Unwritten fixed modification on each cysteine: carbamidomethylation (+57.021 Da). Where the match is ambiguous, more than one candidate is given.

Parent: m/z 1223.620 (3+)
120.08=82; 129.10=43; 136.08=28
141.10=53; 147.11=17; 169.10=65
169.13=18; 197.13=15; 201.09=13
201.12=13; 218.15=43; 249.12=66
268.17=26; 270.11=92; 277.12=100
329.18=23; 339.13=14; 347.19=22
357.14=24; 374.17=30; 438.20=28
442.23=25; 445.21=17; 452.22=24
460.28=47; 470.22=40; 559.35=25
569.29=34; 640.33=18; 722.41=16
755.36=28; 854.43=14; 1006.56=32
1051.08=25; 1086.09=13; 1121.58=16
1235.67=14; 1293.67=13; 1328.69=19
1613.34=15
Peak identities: 147.11 y1, 218.15 y2, 347.19 y3, 460.28 y4, 559.35 y5, 722.41 y6, 1006.56 y9, 1121.58 y10, 1086.09 y20++, 1235.67 y23++, 1328.69 y25++, 277.12 b2, 374.17 b3, 445.21 b4, 129.10 y1-H2O, 201.12 y2-NH3, 329.18 y3-H2O, 249.12 a2, 141.10 internal-PA-CO, 169.10 internal-PA, 169.13 internal-PV-CO, 197.13 internal-PV, 201.09 internal-AE, 268.17 internal-APV, 270.11 internal-PGD, 357.14 internal-PGDS, 438.20 internal-PAPGD, 470.22 internal-PGDSL, 569.29 internal-PGDSLV, 120.08 Imm-F, 136.08 Imm-Y
Potential peptides: {"FEPAPGDSLVADVAEAPVAIDNKQLDGNLYVLEAK": "90%"}
Explained intensity: 86% | Backbone bonds with an ion: 14 of 34 | Measured neutral mass: 3667.838 Da | Residues whose order the peaks leave open: F1-E2, P5-V10, A11-D12, V13-E15, A16-L25, G27-L29

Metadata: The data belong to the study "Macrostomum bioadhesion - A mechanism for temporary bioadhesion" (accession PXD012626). Sample from Macrostomum lignano. The sample: strain: DV1. The sample was digested using trypsin. Fragmentation was carried out by HCD, with Q Exactive as the instrument.